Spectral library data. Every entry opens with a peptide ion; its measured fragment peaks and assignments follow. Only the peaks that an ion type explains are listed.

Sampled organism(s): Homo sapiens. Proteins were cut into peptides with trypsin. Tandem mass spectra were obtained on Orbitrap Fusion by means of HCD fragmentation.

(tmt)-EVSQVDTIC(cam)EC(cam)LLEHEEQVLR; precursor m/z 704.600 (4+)
133.042[400] [imm(C(cam))],175.118[350] [y1+],
198.086[166] [internal-SQ-H2O],199.071[177] [internal-DT-H2O],
216.098[135] [internal-SQ],217.081[246] [internal-DT],
230.170[572] [cleaved tag],246.126[162] [internal-IC(cam)-CO],
262.084[192] [internal-C(cam)E-CO],274.120[132] [internal-IC(cam)],
290.080[409] [internal-C(cam)E],359.212[305] [b1+],
430.284[197] [a2+],450.109[395] [internal-C(cam)EC(cam)],
458.279[603] [b2+],515.326[143] [y4+],
527.300[425] [b3-H2O+],545.312[670] [b3+],
644.369[190] [y5+],645.374[326] [a4+],
655.357[169] [b4-H2O+],673.371[999] [b4+],
772.435[204] [b5+],773.422[359] [y6+],
857.896[265] [y13++],887.463[286] [b6+],
910.469[721] [y7+],970.500[251] [b7-H2O+],
988.509[192] [b7+],1039.516[614] [y8+],
1152.602[594] [y9+],1265.678[133] [y10+],
1425.718[153] [y11+]
Probability: 0.99

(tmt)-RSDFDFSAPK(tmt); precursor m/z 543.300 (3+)
120.080[444] [imm(F)],230.170[460] [cleaved tag],
237.168[162] [y2++],263.104[40] [internal-DF],
294.668[479] [b3++],316.202[99] [y4++],
376.275[426] [y1+],416.711[50] [b5-H2O++],
425.715[999] [b5++],473.327[808] [y2+],
499.246[45] [b6++],533.760[155] [b7-H2O++],
571.299[172] [b3-NH3+],578.283[42] [b8++],
588.337[49] [b3+],631.399[106] [y4+],
778.454[121] [y5+],833.399[206] [b5-NH3+],
850.415[193] [b5+],1084.526[52] [b7+]
Probability: 0.99

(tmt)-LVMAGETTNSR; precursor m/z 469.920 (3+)
158.092[110] [y1-NH3+],175.119[340] [y1+],
230.170[999] [cleaved tag],262.151[52] [y2+],
315.258[170] [a1+],343.254[461] [b1+],
359.166[61] [y3-NH3+],376.194[102] [y3+],
414.329[70] [a2+],442.322[687] [b2+],
477.239[195] [y4+],573.362[507] [b3+],
578.284[266] [y5+],644.401[112] [b4+],
701.419[168] [b5+],707.339[52] [y6+],
746.353[65] [y7-H2O+],764.348[117] [y7+],
830.466[65] [b6+],835.404[51] [y8+]
Probability: 0.99

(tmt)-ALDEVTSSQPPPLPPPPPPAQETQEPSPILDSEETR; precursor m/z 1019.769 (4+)
157.096[77] [internal-PS-CO],167.117[100] [internal-PP-CO],
175.118[97] [y1+],183.149[169] [internal-PL-CO],
185.092[65] [internal-PS],195.112[221] [internal-PP],
211.143[105] [internal-PL],230.113[122] [internal-TQ],
230.170[114] [cleaved tag],258.107[121] [internal-QE],
276.166[149] [y2+],292.164[72] [internal-PPP],
301.209[63] [b1+],308.197[102] [internal-PPL],
359.155[63] [internal-QET],394.208[64] [internal-PPAQ],
405.252[393] [internal-PPPL],460.257[62] [internal-PPPPA],
502.302[120] [internal-PPPLP],529.316[216] [b3+],
530.271[70] [y9++],599.353[80] [internal-PPPLPP],
621.282[392] [y5+],658.358[410] [b4+],
736.310[163] [y6+],757.427[401] [b5+],
840.465[86] [b6-H2O+],849.395[253] [y7+],
858.475[197] [b6+],927.497[90] [b7-H2O+],
945.507[150] [b7+],962.473[66] [y8+],
1014.526[211] [b8-H2O+],1032.536[182] [b8+],
1059.531[263] [y9+],1062.509[109] [y19++],
1111.036[91] [y20++],1132.600[138] [a9+],
1142.584[346] [b9-H2O+],1146.558[103] [y10+],
1159.562[139] [y21++],1160.589[656] [b9+],
1226.597[64] [y11-NH3+],1243.613[999] [y11+],
1372.654[135] [y12+],1601.772[62] [y14+]
Probability: 0.99

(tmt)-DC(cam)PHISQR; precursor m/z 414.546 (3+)
133.042[113] [imm(C(cam))],158.092[189] [y1-NH3+],
175.118[647] [y1+],230.170[999] [cleaved tag],
303.176[57] [y2+],317.201[58] [a1+],
320.679[91] [y5++],345.195[379] [b1+],
370.171[107] [b4++],373.183[76] [y3-NH3+],
390.208[489] [y3+],477.232[285] [a2+],
503.292[563] [y4+],505.226[831] [b2+],
640.353[188] [y5+],737.404[67] [y6+],
739.338[63] [b4+]
Probability: 0.99

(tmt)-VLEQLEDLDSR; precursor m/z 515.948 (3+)
158.093[151] [y1-NH3+],175.119[334] [y1+],
230.169[610] [cleaved tag],245.124[119] [y2-NH3+],
262.150[999] [y2+],301.244[213] [a1+],
329.237[726] [b1+],377.178[157] [y3+],
442.321[554] [b2+],490.261[272] [y4+],
571.361[768] [b3+],605.291[239] [y5+],
671.426[114] [a4+],699.425[648] [b4+],
734.331[237] [y6+]
Probability: 0.99